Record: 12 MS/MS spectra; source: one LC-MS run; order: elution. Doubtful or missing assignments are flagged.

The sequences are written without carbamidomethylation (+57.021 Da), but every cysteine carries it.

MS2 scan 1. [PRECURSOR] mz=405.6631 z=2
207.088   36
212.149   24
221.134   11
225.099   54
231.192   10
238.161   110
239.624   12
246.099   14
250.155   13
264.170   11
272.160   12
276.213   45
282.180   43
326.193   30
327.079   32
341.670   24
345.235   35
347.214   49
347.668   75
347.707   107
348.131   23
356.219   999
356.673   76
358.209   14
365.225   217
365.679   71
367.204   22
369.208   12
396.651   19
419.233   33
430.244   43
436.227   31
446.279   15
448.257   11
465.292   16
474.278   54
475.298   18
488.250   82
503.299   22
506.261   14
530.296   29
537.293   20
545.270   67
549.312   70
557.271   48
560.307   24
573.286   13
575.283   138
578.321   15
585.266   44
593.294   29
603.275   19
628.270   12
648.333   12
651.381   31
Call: unknown

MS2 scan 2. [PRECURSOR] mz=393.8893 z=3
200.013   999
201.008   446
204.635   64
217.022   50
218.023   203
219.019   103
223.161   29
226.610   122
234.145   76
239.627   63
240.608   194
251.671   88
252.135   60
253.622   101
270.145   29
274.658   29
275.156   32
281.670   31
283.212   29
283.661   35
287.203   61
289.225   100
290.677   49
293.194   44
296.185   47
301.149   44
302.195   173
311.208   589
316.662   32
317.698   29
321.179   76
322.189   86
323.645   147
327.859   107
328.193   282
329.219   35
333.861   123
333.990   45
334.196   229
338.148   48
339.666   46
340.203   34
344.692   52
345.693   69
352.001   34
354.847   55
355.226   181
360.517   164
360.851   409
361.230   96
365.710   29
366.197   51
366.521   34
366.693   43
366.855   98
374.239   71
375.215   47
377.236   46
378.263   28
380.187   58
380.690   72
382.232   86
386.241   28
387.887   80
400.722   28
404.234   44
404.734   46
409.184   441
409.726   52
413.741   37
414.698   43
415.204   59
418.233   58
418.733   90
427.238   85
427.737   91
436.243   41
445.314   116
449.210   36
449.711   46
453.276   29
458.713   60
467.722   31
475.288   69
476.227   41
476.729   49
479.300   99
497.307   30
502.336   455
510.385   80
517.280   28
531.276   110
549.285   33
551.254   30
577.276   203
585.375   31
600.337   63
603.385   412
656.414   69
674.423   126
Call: unassigned

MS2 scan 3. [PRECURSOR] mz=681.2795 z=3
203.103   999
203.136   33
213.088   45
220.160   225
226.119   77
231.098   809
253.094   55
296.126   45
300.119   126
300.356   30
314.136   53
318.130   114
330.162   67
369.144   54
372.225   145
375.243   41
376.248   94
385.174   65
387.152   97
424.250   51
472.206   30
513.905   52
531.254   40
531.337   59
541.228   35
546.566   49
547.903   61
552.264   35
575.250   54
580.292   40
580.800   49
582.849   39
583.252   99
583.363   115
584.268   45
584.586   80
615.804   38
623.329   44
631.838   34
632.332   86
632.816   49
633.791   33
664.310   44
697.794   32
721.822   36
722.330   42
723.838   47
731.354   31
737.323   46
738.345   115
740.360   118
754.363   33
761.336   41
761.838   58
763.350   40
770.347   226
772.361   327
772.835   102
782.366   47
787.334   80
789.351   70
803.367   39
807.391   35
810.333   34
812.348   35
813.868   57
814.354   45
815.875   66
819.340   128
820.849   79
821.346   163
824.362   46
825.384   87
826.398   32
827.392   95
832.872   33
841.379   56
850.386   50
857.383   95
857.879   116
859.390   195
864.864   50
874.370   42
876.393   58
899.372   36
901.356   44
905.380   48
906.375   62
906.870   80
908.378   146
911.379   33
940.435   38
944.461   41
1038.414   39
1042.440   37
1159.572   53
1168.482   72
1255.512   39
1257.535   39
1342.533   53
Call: TESSPSEASQHSM(+15.99)QS(+79.97)PQK
Estimated probability: 0.85
Competing matches: TESSPSEASQHS(+79.97)M(+15.99)QSPQK (0.05)
The peaks do not settle the modification site.
Theoretical neutral mass: 2040.8096 Da; Protein match: Sex comb on midleg-like protein 2 (SCML2, Q9UQR0)
Labelled peaks, assuming the first: 203.103 is a(2)+, 213.088 is b(2)-H2O+, 231.098 is b(2)+, 296.126 is int. PSE-H2O, 300.119 is b(3)-H2O+, 314.136 is int. PSE, 318.130 is b(3)+, 372.225 is y(3)+, 385.174 is int. PSEA, 387.152 is b(4)-H2O+, 472.206 is int. PSEAS, 721.822 is y(13)-H3PO4++, 722.330 is y(13)-H3PO4++ isotope, 770.347 is y(14)-H3PO4++, 803.367 is y(7)-H3PO4+, 810.333 is y(14)-H2O++, 813.868 is y(15)-H3PO4++, 819.340 is y(14)++, 857.383 is y(16)-H3PO4++, 857.879 is y(16)-H3PO4++ isotope, 874.370 is y(16)-CH4SO++, 899.372 is b(17)-H3PO4++, 901.356 is y(7)+, 906.375 is y(16)++, 906.870 is y(16)++ isotope, 940.435 is y(8)-H3PO4+, 1038.414 is y(8)+

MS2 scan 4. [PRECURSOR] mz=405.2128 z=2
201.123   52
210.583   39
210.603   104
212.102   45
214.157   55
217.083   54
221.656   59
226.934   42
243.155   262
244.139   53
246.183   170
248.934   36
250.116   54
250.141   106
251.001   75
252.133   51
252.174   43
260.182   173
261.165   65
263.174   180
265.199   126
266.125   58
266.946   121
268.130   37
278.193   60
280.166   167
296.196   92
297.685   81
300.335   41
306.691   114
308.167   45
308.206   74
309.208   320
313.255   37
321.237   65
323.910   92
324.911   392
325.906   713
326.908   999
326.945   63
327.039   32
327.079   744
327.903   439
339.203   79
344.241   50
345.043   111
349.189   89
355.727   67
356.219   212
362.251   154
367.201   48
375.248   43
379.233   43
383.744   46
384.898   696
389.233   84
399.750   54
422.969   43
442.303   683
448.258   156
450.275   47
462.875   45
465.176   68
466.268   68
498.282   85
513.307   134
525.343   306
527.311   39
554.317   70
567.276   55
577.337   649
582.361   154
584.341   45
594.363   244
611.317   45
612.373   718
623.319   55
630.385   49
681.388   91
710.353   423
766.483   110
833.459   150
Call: VST(+79.97)PVVK
Estimated probability: 0.85
Competing matches: something unlisted (0.15)
Theoretical neutral mass: 808.4096 Da; Protein match: WW domain-containing adapter protein with coiled-coil (WAC, Q9BTA9)
Labelled peaks: 221.656 is y(4)++, 246.183 is y(2)+, 263.174 is y(5)-H3PO4++, 296.196 is int. PVV, 306.691 is y(6)-H3PO4++, 367.201 is b(4)-H3PO4+, 442.303 is y(4)+, 465.176 is b(4)+, 466.268 is b(5)-H3PO4+, 525.343 is y(5)-H3PO4+, 612.373 is y(6)-H3PO4+, 623.319 is y(5)+, 710.353 is y(6)+

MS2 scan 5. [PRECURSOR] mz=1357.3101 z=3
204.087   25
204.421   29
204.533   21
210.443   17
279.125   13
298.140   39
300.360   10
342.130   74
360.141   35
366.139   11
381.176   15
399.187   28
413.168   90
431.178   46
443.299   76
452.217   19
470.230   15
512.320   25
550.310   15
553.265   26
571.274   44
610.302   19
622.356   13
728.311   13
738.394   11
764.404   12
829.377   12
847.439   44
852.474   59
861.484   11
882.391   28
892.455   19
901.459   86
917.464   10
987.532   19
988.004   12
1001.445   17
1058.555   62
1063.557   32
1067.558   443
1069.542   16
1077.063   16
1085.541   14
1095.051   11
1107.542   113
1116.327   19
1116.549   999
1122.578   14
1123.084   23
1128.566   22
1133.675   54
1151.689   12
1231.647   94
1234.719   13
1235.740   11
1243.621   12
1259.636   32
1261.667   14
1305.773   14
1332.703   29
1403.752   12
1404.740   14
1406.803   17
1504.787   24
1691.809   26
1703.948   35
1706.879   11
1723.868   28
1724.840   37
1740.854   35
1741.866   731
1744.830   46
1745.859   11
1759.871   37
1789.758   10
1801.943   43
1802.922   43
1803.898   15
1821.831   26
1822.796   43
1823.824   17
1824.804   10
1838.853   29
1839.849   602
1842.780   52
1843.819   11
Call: no confident match

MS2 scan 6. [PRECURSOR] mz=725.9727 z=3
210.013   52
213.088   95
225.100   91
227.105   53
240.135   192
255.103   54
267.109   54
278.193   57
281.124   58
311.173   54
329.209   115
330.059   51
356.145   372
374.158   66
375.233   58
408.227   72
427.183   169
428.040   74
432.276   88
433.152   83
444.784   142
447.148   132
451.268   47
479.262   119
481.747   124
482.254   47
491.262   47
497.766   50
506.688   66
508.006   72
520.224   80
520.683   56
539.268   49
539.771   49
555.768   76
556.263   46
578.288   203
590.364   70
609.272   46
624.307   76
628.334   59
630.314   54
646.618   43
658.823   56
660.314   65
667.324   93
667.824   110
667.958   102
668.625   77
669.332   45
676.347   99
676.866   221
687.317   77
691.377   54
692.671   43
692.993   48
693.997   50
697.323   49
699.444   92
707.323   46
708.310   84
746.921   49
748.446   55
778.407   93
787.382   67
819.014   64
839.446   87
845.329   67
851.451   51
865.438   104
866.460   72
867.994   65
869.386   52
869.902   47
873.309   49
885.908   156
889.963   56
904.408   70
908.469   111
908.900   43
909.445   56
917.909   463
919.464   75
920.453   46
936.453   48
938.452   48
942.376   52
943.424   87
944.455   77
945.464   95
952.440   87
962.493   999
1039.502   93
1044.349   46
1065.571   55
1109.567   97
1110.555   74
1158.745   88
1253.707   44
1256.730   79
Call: SS(+79.97)PSTENM(+15.99)HFPSSISSQTR
Estimated probability: 0.55
Competing matches: SSPS(+79.97)TENM(+15.99)HFPSSISSQTR (0.30); S(+79.97)SPSTENM(+15.99)HFPSSISSQTR (0.10); SSPST(+79.97)ENM(+15.99)HFPSSISSQTR (0.10)
The peaks do not settle the modification site.
Protein match: C-myc promoter-binding protein (DENND4A, Q7Z401)
Labelled peaks, assuming the first: 481.747 is y(9)++, 491.262 is y(4)+, 578.288 is y(5)+, 691.377 is y(6)+, 697.323 is y(12)++, 778.407 is y(7)+, 865.438 is y(8)+, 869.386 is y(15)++, 904.408 is y(16)-NH3++, 942.376 is b(17)-NH3++, 945.464 is y(9)-NH3+, 952.440 is y(17)-H2O++, 962.493 is y(9)+, 1109.567 is y(10)+

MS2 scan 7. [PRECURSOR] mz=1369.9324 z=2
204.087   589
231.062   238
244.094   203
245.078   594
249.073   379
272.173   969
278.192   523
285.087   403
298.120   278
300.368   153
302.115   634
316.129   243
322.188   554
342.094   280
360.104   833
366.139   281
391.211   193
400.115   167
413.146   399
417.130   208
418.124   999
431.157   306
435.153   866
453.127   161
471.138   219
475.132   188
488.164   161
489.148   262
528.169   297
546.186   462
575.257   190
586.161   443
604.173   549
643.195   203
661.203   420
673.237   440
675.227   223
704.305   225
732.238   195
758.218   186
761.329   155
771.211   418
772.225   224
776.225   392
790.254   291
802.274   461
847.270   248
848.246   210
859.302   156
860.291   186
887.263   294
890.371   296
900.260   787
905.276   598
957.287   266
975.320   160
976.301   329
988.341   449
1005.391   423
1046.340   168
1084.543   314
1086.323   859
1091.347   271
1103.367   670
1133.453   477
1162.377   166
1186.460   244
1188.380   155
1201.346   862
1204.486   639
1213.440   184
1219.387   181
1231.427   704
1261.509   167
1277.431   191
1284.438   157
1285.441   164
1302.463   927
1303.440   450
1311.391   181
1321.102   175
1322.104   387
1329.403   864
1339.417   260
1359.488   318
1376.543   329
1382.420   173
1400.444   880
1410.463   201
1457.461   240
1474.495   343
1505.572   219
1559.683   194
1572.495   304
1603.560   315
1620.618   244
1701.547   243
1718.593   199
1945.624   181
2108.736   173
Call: AIHS(+79.97)S(+79.97)DEGEDQAGDEDEDDEWDD
Estimated probability: 0.99
Theoretical neutral mass: 2737.8338 Da; Protein match: Actin nucleation-promoting factor WAS (WAS, P42768)
Labelled peaks: 231.062 is y(2)-H2O+, 244.094 is int. DQ, 245.078 is int. DE, 249.073 is y(2)+, 298.120 is int. EW-H2O, 302.115 is int. WD, 316.129 is int. EW, 322.188 is b(3)+, 342.094 is int. DED-H2O, 360.104 is int. DED, 391.211 is b(4)-H3PO4+, 413.146 is int. DEW-H2O, 417.130 is int. GDED, 431.157 is int. DEW, 435.153 is y(3)+, 475.132 is int. DEDD, 489.148 is int. DEDE, 546.186 is y(4)-H2O+, 661.203 is y(5)-H2O+, 673.237 is b(6)-H3PO4+, 771.211 is b(6)+, 776.225 is y(6)-H2O+, 802.274 is b(7)-H3PO4+, 859.302 is b(8)-H3PO4+, 900.260 is b(7)+, 905.276 is y(7)-H2O+, 957.287 is b(8)+, 988.341 is b(9)-H3PO4+, 1086.323 is b(9)+, 1103.367 is b(10)-H3PO4+, 1201.346 is b(10)+, 1231.427 is b(11)-H3PO4+, 1285.441 is y(22)-H3PO4++, 1302.463 is b(12)-H3PO4+, 1311.391 is b(11)-H2O+, 1329.403 is b(11)+, 1339.417 is y(11)+, 1359.488 is b(13)-H3PO4+, 1382.420 is b(12)-H2O+, 1400.444 is b(12)+, 1410.463 is y(12)+, 1457.461 is b(13)+, 1474.495 is b(14)-H3PO4+, 1572.495 is b(14)+, 1603.560 is b(15)-H3PO4+, 1701.547 is b(15)+, 1718.593 is b(16)-H3PO4+, 1945.624 is b(17)+

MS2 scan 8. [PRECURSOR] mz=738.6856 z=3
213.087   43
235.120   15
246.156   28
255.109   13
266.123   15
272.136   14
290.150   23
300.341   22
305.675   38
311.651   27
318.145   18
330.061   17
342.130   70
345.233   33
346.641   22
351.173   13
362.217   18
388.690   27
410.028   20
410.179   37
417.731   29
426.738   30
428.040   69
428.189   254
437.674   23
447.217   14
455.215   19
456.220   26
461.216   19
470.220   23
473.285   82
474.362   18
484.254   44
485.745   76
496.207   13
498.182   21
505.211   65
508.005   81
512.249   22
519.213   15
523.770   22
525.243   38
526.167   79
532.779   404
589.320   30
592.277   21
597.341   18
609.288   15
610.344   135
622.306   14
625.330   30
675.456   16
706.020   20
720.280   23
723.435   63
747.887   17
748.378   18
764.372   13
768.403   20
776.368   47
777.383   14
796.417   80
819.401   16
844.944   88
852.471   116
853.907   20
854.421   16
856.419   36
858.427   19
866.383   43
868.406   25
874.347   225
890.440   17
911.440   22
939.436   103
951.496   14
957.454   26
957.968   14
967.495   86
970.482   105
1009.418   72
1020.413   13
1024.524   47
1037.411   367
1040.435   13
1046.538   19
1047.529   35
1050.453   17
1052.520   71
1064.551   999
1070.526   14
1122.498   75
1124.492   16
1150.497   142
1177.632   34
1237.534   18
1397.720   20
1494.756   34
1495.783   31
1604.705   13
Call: DRSS(+79.97)PPPGYIPDELHQVAR
Estimated probability: 0.80
Competing matches: DRS(+79.97)SPPPGYIPDELHQVAR (0.20)
The peaks do not settle the modification site.
Protein match: Mitogen-activated protein kinase kinase kinase 2 (MAP3K2, Q9Y2U5)
Labelled peaks, assuming the first: 213.087 is int. PD, 246.156 is y(2)+, 255.109 is b(2)-NH3+, 266.123 is int. HQ, 272.136 is b(2)+, 305.675 is y(5)++, 311.651 is b(6)-H3PO4++, 318.145 is int. PGY, 342.130 is int. PDE, 362.217 is y(6)++, 388.690 is b(8)-H3PO4++, 417.731 is y(7)-H2O++, 426.738 is y(7)++, 428.189 is b(4)-H3PO4+, 437.674 is b(8)++, 455.215 is int. IPDE, 470.220 is b(9)-H3PO4++, 473.285 is y(4)+, 484.254 is y(8)++, 512.249 is int. PPPGY, 519.213 is b(9)++, 523.770 is y(9)-H2O++, 525.243 is b(5)-H3PO4+, 526.167 is b(4)+, 532.779 is y(9)++, 589.320 is y(10)++, 592.277 is int. PDELH, 610.344 is y(5)+, 706.020 is precursor-H3PO4+++, 720.280 is b(6)+, 723.435 is y(6)+, 747.887 is y(13)++, 776.368 is b(8)-H3PO4+, 796.417 is y(14)++, 844.944 is y(15)++, 852.471 is y(7)+, 874.347 is b(8)+, 939.436 is b(9)-H3PO4+, 967.495 is y(8)+, 1009.418 is a(9)+, 1037.411 is b(9)+, 1046.538 is y(9)-H2O+, 1047.529 is y(9)-NH3+, 1052.520 is b(10)-H3PO4+, 1064.551 is y(9)+, 1122.498 is a(10)+, 1150.497 is b(10)+, 1177.632 is y(10)+, 1397.720 is y(12)+, 1604.705 is b(14)+

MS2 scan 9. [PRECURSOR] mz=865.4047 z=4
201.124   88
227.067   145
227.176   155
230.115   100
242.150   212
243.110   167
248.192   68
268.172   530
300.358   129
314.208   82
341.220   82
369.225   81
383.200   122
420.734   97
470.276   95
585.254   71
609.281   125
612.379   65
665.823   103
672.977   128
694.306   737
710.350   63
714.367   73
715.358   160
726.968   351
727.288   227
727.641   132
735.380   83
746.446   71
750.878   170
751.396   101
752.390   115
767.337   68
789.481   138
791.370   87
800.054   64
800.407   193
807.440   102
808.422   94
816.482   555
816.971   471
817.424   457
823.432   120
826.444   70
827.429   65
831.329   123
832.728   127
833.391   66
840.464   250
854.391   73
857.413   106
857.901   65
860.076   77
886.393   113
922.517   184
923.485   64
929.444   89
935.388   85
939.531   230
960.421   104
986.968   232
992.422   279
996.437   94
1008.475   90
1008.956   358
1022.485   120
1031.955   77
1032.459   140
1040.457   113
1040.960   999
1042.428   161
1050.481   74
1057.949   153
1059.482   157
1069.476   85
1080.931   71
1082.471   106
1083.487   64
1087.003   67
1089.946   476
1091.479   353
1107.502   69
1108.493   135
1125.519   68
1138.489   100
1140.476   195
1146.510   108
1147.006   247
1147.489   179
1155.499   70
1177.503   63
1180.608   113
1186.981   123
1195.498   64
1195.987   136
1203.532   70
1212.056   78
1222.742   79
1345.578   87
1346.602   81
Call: no confident match

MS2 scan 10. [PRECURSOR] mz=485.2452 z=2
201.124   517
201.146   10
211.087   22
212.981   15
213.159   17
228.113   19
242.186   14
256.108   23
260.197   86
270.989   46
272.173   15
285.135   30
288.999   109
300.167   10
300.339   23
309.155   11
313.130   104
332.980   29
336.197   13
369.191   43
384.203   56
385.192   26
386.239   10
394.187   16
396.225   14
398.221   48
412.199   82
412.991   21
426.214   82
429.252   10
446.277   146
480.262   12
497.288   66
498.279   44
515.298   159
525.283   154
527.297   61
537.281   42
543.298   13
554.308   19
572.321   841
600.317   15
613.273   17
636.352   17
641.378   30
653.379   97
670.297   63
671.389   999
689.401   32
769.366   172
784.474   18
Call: SLVGS(+79.97)WLK
Estimated probability: 0.98
Theoretical neutral mass: 968.4732 Da; Protein match: Uncharacterized protein KIAA0930 (KIAA0930, Q6ICG6)
Labelled peaks: 201.124 is b(2)+, 213.159 is int. LV, 242.186 is y(2)-H2O+, 260.197 is y(2)+, 336.197 is y(6)-H3PO4++, 429.252 is y(3)-NH3+, 446.277 is y(3)+, 515.298 is y(4)-H3PO4+, 572.321 is y(5)-H3PO4+, 613.273 is y(4)+, 670.297 is y(5)+, 671.389 is y(6)-H3PO4+, 769.366 is y(6)+, 784.474 is y(7)-H3PO4+

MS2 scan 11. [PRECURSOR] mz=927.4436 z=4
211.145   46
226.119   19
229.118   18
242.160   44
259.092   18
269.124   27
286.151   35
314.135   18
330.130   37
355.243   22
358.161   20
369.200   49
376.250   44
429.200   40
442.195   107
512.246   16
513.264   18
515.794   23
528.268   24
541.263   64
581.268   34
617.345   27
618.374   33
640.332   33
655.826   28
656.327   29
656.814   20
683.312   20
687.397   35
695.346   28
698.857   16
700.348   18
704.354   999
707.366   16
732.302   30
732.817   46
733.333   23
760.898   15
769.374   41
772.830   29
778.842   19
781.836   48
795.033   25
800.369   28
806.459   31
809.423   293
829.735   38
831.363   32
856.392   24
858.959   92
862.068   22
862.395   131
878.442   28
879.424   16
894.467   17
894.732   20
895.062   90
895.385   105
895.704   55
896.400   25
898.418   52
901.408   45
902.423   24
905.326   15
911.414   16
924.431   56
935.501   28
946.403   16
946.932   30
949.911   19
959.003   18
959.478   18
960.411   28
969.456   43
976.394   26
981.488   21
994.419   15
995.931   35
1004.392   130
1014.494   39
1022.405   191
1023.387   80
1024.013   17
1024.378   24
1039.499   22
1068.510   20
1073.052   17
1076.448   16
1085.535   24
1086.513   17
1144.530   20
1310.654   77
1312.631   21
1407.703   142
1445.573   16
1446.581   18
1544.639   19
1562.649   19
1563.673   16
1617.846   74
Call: ERPES(+79.97)PM(+15.99)VPSEQVVEEAVPLPPQALTTSQDGHR
Estimated probability: 0.99
Theoretical neutral mass: 3705.7346 Da; Protein match: FK506-binding protein 15 (FKBP15, Q5T1M5)
Labelled peaks: 211.145 is int. PL, 226.119 is int. PQ, 229.118 is int. VE, 259.092 is int. EE, 269.124 is b(2)-NH3+, 286.151 is b(2)+, 314.135 is int. PSE, 330.130 is int. EEA, 358.161 is int. VEE, 369.200 is y(3)+, 429.200 is int. VEEA, 442.195 is int. PSEQ, 512.246 is b(4)+, 541.263 is int. PSEQV, 581.268 is b(5)-H3PO4+, 640.332 is int. PSEQVV, 655.826 is y(12)++, 656.327 is y(12)++ isotope, 683.312 is b(12)-H3PO4++, 695.346 is y(13)-H2O++, 704.354 is y(13)++, 732.302 is b(12)++, 760.898 is y(14)++, 772.830 is b(13)-H2O++, 781.836 is b(13)++, 800.369 is y(7)+, 809.423 is y(15)++, 831.363 is b(14)++, 858.959 is y(16)++, 894.467 is y(17)++, 901.408 is y(8)+, 905.326 is b(7)-H2O+, 911.414 is b(16)-H3PO4++, 924.431 is b(8)-H3PO4+, 946.932 is b(17)-H3PO4++, 959.003 is y(18)++, 960.411 is b(16)++, 995.931 is b(17)++, 1004.392 is b(8)-H2O+, 1014.494 is y(9)+, 1022.405 is b(8)+, 1068.510 is y(10)-NH3+, 1073.052 is y(20)++, 1085.535 is y(10)+, 1310.654 is y(12)+, 1407.703 is y(13)+, 1445.573 is b(12)-H2O+, 1446.581 is b(12)-NH3+, 1544.639 is b(13)-H2O+, 1562.649 is b(13)+, 1617.846 is y(15)+

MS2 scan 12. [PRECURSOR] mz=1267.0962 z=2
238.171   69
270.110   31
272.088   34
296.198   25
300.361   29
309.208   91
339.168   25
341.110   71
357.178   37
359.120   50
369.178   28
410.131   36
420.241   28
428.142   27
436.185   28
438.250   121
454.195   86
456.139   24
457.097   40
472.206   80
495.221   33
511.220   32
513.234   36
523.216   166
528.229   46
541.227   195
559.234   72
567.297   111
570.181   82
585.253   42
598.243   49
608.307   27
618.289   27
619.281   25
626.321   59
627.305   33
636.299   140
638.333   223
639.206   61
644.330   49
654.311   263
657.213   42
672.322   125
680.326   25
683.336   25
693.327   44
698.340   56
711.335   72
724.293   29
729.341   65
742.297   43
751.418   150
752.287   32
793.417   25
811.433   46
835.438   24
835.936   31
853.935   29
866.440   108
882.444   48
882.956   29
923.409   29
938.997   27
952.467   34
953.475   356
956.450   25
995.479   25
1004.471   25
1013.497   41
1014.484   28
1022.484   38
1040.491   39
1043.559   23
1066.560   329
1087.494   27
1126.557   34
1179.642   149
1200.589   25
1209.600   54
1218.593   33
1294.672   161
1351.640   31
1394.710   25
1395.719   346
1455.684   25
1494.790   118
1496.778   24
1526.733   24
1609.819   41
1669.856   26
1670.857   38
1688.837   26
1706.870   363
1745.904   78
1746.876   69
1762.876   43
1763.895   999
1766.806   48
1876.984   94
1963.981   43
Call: no reliable match

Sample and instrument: Species: Homo sapiens. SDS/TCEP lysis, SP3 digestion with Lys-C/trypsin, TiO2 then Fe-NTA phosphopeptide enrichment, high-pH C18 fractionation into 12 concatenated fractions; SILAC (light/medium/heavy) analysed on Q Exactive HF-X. The sample: strain: Jurkat (CD22BBz CAR clone) co-incubated with NALM6; material: cells; time: 15 min co-incubation; extract: phosphopeptides (TiO2 and Fe-NTA enrichment); fraction: high pH fraction 11. The protease used was trypsin. Instrument: Q Exactive HF-X (fragmentation by HCD).